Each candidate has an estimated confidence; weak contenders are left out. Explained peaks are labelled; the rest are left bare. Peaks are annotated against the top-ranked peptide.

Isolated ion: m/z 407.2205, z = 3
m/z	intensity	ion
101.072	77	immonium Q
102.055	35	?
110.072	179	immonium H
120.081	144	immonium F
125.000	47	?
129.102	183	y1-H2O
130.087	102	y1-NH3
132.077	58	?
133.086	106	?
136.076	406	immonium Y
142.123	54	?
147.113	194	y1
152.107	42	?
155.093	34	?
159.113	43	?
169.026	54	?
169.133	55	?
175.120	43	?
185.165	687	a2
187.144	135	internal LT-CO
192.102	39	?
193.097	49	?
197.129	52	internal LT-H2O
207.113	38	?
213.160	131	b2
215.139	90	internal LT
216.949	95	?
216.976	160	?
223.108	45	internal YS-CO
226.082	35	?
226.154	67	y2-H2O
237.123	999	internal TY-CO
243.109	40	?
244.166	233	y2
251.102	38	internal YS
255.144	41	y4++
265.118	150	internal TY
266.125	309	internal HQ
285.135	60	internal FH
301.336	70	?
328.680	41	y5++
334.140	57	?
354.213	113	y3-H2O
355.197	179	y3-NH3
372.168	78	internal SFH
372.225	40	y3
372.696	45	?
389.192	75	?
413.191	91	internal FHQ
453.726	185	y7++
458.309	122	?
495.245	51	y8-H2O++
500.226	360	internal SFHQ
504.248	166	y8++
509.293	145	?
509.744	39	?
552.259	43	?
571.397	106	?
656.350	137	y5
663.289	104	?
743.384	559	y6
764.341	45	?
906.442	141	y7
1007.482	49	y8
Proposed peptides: {"VLTYSFHQPK": "99%"}
Modifications: none; Molecular formula: C58H86N14O15; Explained intensity: 78%; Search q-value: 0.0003; From protein: Tripeptidyl-peptidase 2 (Tpp2, Q64514); Position in protein: 823-832; Protein's organism: Mus musculus

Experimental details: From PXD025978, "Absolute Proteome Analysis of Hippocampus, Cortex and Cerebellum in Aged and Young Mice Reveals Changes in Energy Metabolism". The sample material stems from Mus musculus. Conditions of this sample: strain: C57BL/10J; extract: SDS lysate, MED FASP LysC and trypsin digest. The sample was digested using trypsin. MS2 spectra: HCD, acquired on Q Exactive HF.